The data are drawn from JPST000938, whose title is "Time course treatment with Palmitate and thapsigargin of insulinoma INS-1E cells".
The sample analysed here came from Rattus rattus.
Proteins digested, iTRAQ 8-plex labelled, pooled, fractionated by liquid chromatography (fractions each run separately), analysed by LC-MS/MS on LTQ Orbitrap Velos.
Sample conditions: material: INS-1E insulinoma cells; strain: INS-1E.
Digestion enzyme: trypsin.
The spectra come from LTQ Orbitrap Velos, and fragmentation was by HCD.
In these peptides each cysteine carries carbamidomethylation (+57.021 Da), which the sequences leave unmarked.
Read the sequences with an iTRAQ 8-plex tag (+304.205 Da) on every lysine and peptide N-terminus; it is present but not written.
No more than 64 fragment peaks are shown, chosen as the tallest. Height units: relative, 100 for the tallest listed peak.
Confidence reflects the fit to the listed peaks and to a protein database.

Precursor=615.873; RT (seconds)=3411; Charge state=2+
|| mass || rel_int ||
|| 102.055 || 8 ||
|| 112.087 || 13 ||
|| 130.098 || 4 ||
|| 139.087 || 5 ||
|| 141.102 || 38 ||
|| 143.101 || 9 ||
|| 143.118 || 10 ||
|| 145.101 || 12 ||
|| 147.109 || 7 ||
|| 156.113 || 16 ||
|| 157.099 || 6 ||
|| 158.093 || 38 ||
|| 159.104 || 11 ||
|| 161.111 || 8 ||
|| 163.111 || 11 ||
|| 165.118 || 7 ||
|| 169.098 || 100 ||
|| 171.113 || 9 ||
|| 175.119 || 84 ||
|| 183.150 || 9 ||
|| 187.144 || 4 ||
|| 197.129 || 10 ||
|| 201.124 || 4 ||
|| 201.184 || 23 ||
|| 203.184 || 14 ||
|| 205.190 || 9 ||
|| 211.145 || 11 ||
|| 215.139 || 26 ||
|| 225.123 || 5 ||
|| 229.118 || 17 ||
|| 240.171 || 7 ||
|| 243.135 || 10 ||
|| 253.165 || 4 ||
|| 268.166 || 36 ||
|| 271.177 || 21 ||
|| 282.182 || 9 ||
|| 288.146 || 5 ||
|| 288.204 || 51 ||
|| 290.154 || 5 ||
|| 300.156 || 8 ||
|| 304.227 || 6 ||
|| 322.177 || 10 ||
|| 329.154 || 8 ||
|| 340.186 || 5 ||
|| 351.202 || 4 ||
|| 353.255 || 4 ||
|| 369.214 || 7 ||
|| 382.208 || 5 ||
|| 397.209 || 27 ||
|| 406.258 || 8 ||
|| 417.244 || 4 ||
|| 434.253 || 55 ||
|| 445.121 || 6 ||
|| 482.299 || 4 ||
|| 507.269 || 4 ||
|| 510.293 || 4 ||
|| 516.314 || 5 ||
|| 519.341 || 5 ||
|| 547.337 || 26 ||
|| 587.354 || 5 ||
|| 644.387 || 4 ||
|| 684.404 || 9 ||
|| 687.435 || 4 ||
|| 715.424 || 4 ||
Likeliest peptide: ELPAVELR
Estimated probability: 99%
Elemental formula: C48[13C]7H95N14[15N]O16
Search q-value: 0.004
Observed mass: 1229.731 Da
Stretches of unproven order: none
Peak identities: [(175.119, "y1"), (434.253, "b1"), (288.204, "y2"), (158.093, "y1-NH3"), (268.166, "internal-PAV"), (397.209, "internal-PAVE"), (547.337, "b2"), (271.177, "y2-NH3"), (112.087, "imm R-NH3"), (684.404, "y6"), (282.182, "internal-LPA"), (300.156, "internal-AVE"), (406.258, "a1"), (102.055, "imm E"), (587.354, "y5"), (516.314, "y4"), (519.341, "a2"), (715.424, "b4"), (510.293, "internal-PAVEL"), (417.244, "y3"), (644.387, "b3"), (687.435, "a4")]